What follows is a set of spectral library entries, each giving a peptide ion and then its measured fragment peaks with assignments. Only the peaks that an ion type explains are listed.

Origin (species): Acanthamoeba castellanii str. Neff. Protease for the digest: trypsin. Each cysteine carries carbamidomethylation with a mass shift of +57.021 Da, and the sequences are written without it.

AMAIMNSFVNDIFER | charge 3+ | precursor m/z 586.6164
1. 120.081:75.6 "imm(F)"
2. 157.134:7.3 "int(AI-CO)"
3. 175.090:25.7 "a2"
4. 175.119:20.6 "y1"
5. 185.129:14.5 "int(AI)"
6. 202.083:4.5 "int(NS)"
7. 230.077:6.1 "int(ND)"
8. 246.090:4.8 "int(MN)"
9. 274.122:20.7 "b3"
10. 304.162:4.2 "y2"
11. 387.205:6.3 "b4"
12. 451.229:28.9 "y3"
13. 564.315:26.4 "y4"
14. 679.340:19.8 "y5"
15. 793.380:100.0 "y6"
16. 892.450:40.4 "y7"
17. 1126.542:7.6 "y9"
Est. probability: 99%

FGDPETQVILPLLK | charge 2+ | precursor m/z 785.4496
1. 101.072:16.3 "imm(Q)"
2. 120.081:100.0 "imm(F)"
3. 129.103:29.0 "y1-H2O"
4. 147.113:30.8 "y1"
5. 260.198:17.1 "y2"
6. 320.124:22.7 "b3"
7. 328.151:16.5 "int(PET)"
8. 470.334:88.4 "y4"
9. 555.277:15.0 "int(PETQV)"
10. 583.417:30.9 "y5"
11. 696.510:37.8 "y6"
12. 795.571:34.6 "y7"
13. 923.625:29.7 "y8"
14. 1232.762:26.8 "y11-H2O"
15. 1250.776:68.8 "y11"
Est. probability: 99%

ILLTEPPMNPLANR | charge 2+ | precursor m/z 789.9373
1. 175.119:10.9 "y1"
2. 197.128:16.3 "int(LT-H2O)"
3. 199.180:53.9 "a2"
4. 215.139:20.4 "int(LT)"
5. 227.175:100.0 "b2"
6. 231.097:11.7 "int(TE)"
7. 310.213:16.4 "int(LLT-H2O)"
8. 326.172:31.9 "int(LTE-H2O)"
9. 328.223:10.0 "int(LLT)"
10. 340.259:16.7 "b3"
11. 344.181:27.8 "int(LTE)"
12. 423.296:17.0 "b4-H2O"
13. 441.305:9.5 "b4"
14. 456.739:12.5 "y8²⁺"
15. 457.267:29.2 "int(LLTE)"
16. 552.339:13.2 "b5-H2O"
17. 684.381:12.2 "y6"
18. 912.472:57.5 "y8"
19. 1120.556:13.9 "y10-H2O"
20. 1138.568:64.3 "y10"
21. 1239.614:92.8 "y11"
22. 1352.698:41.8 "y12"
Est. probability: 99%

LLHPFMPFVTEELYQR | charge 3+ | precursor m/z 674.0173
1. 102.056:7.9 "imm(E)"
2. 104.053:8.7 "imm(M)"
3. 110.072:26.3 "imm(H)"
4. 120.081:21.8 "imm(F)"
5. 136.076:11.1 "imm(Y)"
6. 175.119:24.1 "y1"
7. 199.181:8.4 "a2"
8. 203.103:4.8 "int(TE-CO)"
9. 213.087:4.2 "int(TE-H2O)"
10. 217.134:10.5 "int(PF-CO)"
11. 231.098:13.0 "int(TE)"
12. 245.129:11.6 "int(PF)"
13. 303.178:10.1 "y2"
14. 364.234:19.3 "b3"
15. 466.240:33.7 "y3"
16. 579.324:29.8 "y4"
17. 608.355:4.7 "b5"
18. 708.369:63.1 "y5"
19. 739.401:57.0 "b6"
20. 836.448:10.9 "b7"
21. 837.411:37.3 "y6"
22. 938.459:100.0 "y7"
23. 983.519:34.1 "b8"
24. 1037.521:24.6 "y8"
25. 1082.578:8.6 "b9"
Est. probability: 99%